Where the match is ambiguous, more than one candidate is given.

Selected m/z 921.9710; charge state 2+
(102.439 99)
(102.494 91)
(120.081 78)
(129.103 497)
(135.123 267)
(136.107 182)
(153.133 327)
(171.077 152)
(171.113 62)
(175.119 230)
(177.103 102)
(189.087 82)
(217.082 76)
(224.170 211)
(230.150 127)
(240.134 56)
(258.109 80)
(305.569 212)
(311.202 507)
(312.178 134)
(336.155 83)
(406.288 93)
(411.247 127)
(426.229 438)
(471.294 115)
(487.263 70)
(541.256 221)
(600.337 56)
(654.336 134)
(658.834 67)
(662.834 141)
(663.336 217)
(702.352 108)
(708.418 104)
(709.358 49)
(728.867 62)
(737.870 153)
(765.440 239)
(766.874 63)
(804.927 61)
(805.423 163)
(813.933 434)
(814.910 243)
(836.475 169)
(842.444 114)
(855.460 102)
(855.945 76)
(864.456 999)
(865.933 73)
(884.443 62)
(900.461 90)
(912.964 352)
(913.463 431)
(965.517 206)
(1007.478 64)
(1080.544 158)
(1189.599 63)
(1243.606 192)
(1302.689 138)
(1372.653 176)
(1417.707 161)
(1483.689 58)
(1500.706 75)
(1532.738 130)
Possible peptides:
  ITKQEYDEAGPSIVHR | 0.99
Modified residues: none | Calculated monoisotopic mass: 1841.9272 Da | Mass error: +0.1 ppm | Explained intensity: 29% | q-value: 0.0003 | Observed mass: 1841.927 Da | Residues whose order the peaks leave open: I1-T2, P11-I13
Fragment ions: 913.463 p-NH3++, 912.964 p-H2O++, 814.910 y14++, 765.440 y7, 175.119 y1, 965.517 y9, 1243.606 y11, 1372.653 y12, 836.475 y8, 1080.544 y10, 312.178 y2, 411.247 y3, 471.294 b4, 708.418 y6, 258.109 internal EAG, 1500.706 y13, 1007.478 b8, 1483.689 y13-NH3, 600.337 b5

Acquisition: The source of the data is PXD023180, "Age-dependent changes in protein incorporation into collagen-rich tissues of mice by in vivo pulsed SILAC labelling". Sampled organism(s): Mus musculus. Digestion protease: trypsin. Method used for fragmentation: HCD.